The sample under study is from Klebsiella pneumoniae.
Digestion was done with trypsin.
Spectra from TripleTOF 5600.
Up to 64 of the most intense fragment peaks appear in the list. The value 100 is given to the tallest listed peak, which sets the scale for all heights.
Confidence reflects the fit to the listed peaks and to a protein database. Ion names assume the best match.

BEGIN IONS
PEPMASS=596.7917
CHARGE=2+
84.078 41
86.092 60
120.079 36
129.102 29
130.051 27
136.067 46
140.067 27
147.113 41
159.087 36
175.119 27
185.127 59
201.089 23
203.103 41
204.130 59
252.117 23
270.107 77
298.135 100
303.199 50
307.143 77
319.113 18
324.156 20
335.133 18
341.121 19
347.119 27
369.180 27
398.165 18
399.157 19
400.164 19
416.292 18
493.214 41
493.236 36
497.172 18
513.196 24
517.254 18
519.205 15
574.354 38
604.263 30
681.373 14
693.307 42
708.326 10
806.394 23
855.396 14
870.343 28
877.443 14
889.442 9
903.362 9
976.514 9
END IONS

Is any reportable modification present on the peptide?
Yes, the peptide has carbamidomethylation on C9.

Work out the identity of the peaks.
m/z 298.135: b3-H2O
m/z 307.143: y2
m/z 693.307: y5
m/z 147.113: y1
m/z 493.214: y3
m/z 604.263: y4-H2O
m/z 129.102: y1-H2O
m/z 369.180: b4-H2O
m/z 806.394: y6

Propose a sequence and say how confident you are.
ESVAIAEWC[Carbamidomethyl]K
Confidence in the match: high, 99%
Competing matches: none close

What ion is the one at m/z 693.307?
Identity of m/z 693.307: y5 - the last 5 residues (AEWCK), charge 1+.

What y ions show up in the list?
y1, y2, y3, y5 and y6.